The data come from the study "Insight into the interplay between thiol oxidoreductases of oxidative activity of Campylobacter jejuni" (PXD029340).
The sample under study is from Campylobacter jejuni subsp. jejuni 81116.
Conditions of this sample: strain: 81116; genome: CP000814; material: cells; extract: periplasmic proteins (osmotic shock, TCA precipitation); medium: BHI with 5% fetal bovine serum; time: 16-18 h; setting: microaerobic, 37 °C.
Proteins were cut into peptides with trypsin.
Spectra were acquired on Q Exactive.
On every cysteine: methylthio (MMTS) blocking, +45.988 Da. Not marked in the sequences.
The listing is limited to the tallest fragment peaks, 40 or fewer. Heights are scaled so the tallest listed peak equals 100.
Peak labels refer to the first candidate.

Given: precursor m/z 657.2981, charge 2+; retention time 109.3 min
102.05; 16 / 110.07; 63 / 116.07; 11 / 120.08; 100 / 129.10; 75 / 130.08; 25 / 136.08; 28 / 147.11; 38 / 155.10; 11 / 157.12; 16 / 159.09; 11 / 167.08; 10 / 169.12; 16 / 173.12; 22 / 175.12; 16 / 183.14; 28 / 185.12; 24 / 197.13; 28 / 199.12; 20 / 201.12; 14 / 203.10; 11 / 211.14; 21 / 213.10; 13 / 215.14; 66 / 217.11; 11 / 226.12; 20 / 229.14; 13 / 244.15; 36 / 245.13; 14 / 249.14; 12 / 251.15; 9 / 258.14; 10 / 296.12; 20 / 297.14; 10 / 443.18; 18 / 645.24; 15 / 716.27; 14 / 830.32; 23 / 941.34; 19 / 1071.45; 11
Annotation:
443.18: y3 +FCK
645.24: y5 +SD
716.27: y6 +A
830.32: y7 +N
1071.45: y9 +LQ
941.34: y8-17
102.05: a1
215.14: a2
120.08: Imm-F
Peptide: ELLQNASDFCK (confident)
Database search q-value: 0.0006
Neutral mass: 1312.582 Da
Residues whose order the peaks leave open: E1-L2, L3-Q4, S7-D8, F9-K11